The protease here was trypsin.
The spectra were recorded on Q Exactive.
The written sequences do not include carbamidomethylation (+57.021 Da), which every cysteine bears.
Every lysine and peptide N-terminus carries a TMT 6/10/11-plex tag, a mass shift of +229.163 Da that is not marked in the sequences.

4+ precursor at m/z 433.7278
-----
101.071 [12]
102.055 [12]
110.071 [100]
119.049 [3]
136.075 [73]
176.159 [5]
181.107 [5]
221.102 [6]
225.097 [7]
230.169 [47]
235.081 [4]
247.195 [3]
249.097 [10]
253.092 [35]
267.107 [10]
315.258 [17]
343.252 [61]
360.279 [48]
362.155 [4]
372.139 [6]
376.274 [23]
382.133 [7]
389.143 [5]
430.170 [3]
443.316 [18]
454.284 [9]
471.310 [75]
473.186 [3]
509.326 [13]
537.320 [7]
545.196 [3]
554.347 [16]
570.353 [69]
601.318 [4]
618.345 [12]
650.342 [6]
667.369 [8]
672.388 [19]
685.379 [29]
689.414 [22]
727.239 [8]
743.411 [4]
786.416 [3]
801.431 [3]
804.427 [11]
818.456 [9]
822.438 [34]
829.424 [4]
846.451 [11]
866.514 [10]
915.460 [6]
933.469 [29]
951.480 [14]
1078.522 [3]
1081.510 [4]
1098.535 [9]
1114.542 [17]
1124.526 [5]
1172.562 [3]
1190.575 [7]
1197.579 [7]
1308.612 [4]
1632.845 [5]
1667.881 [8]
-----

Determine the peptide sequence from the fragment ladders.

The precursor ion (m/z 433.7278, charge 4+) has a neutral mass of 1730.882 Da.

y ions in order from the C-terminus, measured from water plus a proton (19.018):
y1 376.274: +357.256 = K(+229.16)
y3 570.353: +194.079 = a gap consistent with G + H
y4 685.379: +115.026 = D
y5 822.438: +137.059 = H
y6 951.480: +129.042 = E
y7 1114.542: +163.062 = Y
Last y ion to whole peptide (MH+): 617.35 = a gap of unknown composition

Starting from a proton (1.007), the b series reads from the N-terminus:
b1 343.252: +342.245 = L/I with the terminal +229.16
b2 471.310: +128.058 = Q
b3 618.345: +147.035 = M(+15.99)

Combined: LQM[Oxidation]YEHD<gap 194.079>K. These steps give only the mass of each gap. Each L may be isoleucine.

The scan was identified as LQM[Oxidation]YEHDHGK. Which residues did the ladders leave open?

194.079 Da is HG, whose residues add up to 194.080.
Whole peptide: calculated 1730.882 Da, measured 1730.882.

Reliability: secure, 99%
Matched peaks: imm H at 110.07 | b2 at 471.31 | imm Y at 136.08 | y3 at 570.35 | b1 at 343.25 | cleaved tag at 230.17 | int HD at 253.09 | y5 at 822.44 | y6-H2O at 933.47 | y4 at 685.38 | y1 at 376.27 | a2 at 443.32 | a1 at 315.26 | y7 at 1114.54 | b3-CH4SO at 554.35 | y6 at 951.48 | b3 at 618.35 | imm E at 102.06 | imm Q at 101.07 | y5-H2O at 804.43 | b5-CH4SO at 846.45 | int EH-H2O at 249.10 | int EH at 267.11 | b2-NH3 at 454.28 | b7-CH4SO at 1098.54 | y4-H2O at 667.37 | y8-CH4SO at 1197.58 | int HD-CO at 225.10 | int EHD at 382.13 | b3-NH3 at 601.32 | int YEHD at 545.20 | int YEH at 430.17